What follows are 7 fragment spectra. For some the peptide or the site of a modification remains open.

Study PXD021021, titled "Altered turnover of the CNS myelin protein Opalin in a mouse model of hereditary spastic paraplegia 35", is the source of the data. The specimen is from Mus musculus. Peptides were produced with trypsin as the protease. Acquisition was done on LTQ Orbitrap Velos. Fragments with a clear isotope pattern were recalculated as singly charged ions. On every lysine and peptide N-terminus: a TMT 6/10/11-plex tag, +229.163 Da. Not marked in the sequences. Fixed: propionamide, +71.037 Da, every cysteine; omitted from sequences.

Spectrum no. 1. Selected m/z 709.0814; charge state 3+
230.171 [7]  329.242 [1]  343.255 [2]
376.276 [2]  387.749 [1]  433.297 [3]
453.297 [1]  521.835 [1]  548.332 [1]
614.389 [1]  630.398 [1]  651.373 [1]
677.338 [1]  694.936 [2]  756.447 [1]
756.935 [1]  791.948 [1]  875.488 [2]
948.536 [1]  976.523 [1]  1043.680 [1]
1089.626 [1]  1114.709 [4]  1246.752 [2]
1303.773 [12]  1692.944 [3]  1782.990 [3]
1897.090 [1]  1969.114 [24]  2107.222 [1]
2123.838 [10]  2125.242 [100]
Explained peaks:
y1+ 376.276
y2+ 433.297
y3+ 548.332
y4++ 453.297
y9++ 756.447
y10++ 791.948
y12+ 1782.990
b1+ 343.255
b11+ 1692.944
b12++ 875.488
precursor+ 2125.242
intact tag 230.171
Interpretation: IEAACFATIKDGK, strong
Bond coverage: 7 of 12; Measured neutral mass: 2124.222 Da

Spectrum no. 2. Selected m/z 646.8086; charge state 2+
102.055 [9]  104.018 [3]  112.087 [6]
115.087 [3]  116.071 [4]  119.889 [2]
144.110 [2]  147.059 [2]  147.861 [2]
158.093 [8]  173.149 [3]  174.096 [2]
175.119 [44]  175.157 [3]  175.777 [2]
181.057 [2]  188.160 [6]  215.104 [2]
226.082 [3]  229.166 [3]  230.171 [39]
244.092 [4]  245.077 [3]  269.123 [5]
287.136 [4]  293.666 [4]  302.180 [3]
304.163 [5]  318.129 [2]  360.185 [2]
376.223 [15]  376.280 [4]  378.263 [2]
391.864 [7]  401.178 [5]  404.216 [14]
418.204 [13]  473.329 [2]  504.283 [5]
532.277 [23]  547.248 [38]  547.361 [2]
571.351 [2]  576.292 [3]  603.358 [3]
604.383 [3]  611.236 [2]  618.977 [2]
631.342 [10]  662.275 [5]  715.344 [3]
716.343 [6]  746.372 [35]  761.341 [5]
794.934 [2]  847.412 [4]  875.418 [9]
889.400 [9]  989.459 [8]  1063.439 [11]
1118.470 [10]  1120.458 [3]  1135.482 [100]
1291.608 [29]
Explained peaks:
y1+ 175.119
y2+ 304.163
y3+ 418.204
y4+ 547.248
y5+ 662.275
y6+ 761.341
y7+ 889.400
b1+ 404.216
b2+ 532.277
b3+ 631.342
b4+ 746.372
b5+ 875.418
b6+ 989.459
y1-NH3+ 158.093
y2-NH3+ 287.136
y3-NH3+ 401.178
a1+ 376.223
a2+ 504.283
internal VD 215.104
internal EN-H2O 226.082
internal EN 244.092
internal DE 245.077
immonium E 102.055
immonium R-NH3 112.087
intact tag 230.171
Interpretation: CQVDENER, very strong
Bond coverage: 7 of 7; Measured neutral mass: 1291.603 Da

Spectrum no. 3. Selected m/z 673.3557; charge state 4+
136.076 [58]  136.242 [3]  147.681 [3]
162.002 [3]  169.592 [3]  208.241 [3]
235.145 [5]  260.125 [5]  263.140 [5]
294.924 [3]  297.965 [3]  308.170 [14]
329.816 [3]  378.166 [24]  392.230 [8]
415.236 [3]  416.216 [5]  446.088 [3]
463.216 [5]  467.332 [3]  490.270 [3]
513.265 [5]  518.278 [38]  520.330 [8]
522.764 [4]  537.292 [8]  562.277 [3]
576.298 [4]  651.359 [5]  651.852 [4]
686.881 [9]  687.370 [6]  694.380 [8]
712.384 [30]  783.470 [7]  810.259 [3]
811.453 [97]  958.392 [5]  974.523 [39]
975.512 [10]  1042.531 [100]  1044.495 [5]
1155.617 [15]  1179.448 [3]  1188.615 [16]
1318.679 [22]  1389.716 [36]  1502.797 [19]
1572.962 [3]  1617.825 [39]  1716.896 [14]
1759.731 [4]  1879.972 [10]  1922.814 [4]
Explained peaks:
y3+ 520.330
y4+ 694.380
y7+ 1042.531
y8+ 1155.617
y9+ 1318.679
y10+ 1389.716
y11+ 1502.797
y12+ 1617.825
y13+ 1716.896
y14+ 1879.972
b4+ 518.278
b6+ 712.384
b7+ 811.453
b8+ 974.523
b10+ 1188.615
internal VY-CO 235.145
internal VY 263.140
internal YVD 378.166
internal DLAY 463.216
internal PVYVDL 687.370
immonium Y 136.076
Interpretation: GSSGPPVYVDLAYIPNHCSGK, very strong
Bond coverage: 12 of 20; Measured neutral mass: 2689.394 Da

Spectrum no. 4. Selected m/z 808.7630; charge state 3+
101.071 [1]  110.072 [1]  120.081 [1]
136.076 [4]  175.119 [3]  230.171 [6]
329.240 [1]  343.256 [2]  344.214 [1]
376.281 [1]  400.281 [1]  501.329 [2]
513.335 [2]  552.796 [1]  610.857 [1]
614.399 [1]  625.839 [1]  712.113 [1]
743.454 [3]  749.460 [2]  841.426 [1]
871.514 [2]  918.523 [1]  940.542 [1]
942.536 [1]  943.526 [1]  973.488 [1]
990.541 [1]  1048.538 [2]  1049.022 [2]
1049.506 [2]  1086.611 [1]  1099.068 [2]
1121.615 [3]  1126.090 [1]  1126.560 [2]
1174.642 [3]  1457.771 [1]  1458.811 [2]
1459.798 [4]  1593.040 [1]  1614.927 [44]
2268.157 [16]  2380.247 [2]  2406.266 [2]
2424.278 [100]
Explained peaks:
y1+ 175.119
y6++ 344.214
y10+ 1174.642
y14++ 841.426
y18++ 1048.538
b1+ 329.240
b2+ 400.281
b3+ 501.329
b4+ 614.399
b5+ 743.454
b6+ 871.514
b8+ 1121.615
y8-NH3+ 973.488
b7-H2O+ 940.542
precursor+ 2424.278
immonium Q 101.071
immonium Y 136.076
intact tag 230.171
Interpretation: VATLEQSYEALCELAATRR, strong
Bond coverage: 10 of 18; Measured neutral mass: 2423.267 Da

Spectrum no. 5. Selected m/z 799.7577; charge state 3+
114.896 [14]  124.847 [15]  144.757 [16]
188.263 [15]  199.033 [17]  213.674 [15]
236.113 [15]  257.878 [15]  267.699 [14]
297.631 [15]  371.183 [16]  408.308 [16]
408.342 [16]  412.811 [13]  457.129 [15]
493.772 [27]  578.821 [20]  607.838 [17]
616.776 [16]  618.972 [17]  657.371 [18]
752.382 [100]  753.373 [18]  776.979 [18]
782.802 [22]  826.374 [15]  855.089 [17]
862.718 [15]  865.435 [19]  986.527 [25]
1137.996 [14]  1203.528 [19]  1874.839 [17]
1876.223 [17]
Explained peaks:
y4+ 752.382
b4+ 657.371
b7+ 986.527
Interpretation: NLEAVETLGSTSTICSDK, weak
Measured neutral mass: 2396.251 Da

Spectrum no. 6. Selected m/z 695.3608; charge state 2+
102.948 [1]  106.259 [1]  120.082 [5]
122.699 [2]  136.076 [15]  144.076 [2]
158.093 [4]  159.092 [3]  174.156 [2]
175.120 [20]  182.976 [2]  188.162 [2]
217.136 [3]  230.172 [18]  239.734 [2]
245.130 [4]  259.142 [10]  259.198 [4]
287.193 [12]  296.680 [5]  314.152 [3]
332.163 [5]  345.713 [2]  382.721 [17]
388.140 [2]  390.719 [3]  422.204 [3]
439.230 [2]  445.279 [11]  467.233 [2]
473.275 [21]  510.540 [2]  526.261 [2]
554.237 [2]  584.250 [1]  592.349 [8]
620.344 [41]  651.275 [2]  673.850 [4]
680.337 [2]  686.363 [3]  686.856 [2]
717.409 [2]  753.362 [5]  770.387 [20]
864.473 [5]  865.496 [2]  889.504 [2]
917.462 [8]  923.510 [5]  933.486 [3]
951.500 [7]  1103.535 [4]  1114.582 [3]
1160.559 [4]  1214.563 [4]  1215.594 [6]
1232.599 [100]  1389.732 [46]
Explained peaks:
y1+ 175.120
y3+ 439.230
y4+ 526.261
y6+ 770.387
y7+ 917.462
y8+ 1103.535
b1+ 287.193
b2+ 473.275
b3+ 620.344
b5+ 864.473
b6+ 951.500
b8+ 1215.594
y1-NH3+ 158.093
y2-NH3+ 259.142
y3-NH3+ 422.204
y6-NH3+ 753.362
b6-H2O+ 933.486
a1+ 259.198
a2+ 445.279
a3+ 592.349
a6+ 923.510
precursor-H2O++ 686.363
precursor-NH3++ 686.856
precursor+ 1389.732
internal FP-CO 217.136
internal FP 245.130
internal PFS-H2O 314.152
internal PFS 332.163
immonium F 120.082
immonium Y 136.076
immonium W 159.092
intact tag 230.172
Interpretation: GWFPFSYTR, very strong
Bond coverage: 6 of 8; Measured neutral mass: 1388.707 Da

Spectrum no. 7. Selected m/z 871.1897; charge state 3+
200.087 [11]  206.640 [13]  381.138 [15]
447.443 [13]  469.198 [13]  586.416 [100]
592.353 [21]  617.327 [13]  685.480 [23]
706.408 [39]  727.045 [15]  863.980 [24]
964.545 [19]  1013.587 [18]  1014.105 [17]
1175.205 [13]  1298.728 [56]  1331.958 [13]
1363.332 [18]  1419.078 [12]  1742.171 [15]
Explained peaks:
y3+ 586.416
y4+ 685.480
b6++ 592.353
b7+ 1298.728
b8++ 706.408
b11++ 863.980
b14++ 1013.587
Interpretation: ICPKPDDLPFATVVPLK, strong
Bond coverage: 6 of 16; Measured neutral mass: 2610.547 Da